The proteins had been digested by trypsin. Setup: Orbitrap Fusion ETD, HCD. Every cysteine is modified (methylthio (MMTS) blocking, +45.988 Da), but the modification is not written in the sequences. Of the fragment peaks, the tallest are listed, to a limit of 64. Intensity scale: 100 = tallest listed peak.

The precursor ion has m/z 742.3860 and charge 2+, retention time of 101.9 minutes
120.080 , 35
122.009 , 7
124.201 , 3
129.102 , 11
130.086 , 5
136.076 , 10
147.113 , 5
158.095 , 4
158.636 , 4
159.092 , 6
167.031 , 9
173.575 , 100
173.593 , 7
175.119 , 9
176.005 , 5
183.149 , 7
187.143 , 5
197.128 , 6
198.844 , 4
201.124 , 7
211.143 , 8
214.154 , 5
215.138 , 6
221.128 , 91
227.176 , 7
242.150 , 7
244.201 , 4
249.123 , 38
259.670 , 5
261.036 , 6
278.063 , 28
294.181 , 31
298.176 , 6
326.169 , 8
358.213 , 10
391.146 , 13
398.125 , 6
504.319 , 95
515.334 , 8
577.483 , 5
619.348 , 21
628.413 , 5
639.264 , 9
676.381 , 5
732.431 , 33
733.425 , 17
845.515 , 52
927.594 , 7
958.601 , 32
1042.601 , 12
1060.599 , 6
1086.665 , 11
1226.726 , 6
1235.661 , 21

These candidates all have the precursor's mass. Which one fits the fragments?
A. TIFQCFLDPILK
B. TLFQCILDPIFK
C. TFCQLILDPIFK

The peptide is TFCQLILDPIFK (C).

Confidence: firm
Identified fragments: 147.11 y1+, 294.18 y2+, 504.32 y4+, 619.35 y5+, 732.43 y6+, 845.52 y7+, 958.60 y8+, 1086.67 y9+, 1235.66 y10+, 249.12 b2+, 398.13 b3+, 639.26 b5+, 129.10 y1-H2O+, 130.09 y1-NH3+, 221.13 a2+, 183.15 int(PI-CO), 211.14 int(PI), 214.15 int(QL-CO), 227.18 int(LI), 242.15 int(QL), 278.06 int(CQ), 358.21 int(PIF), 391.15 int(CQL), 120.08 F immonium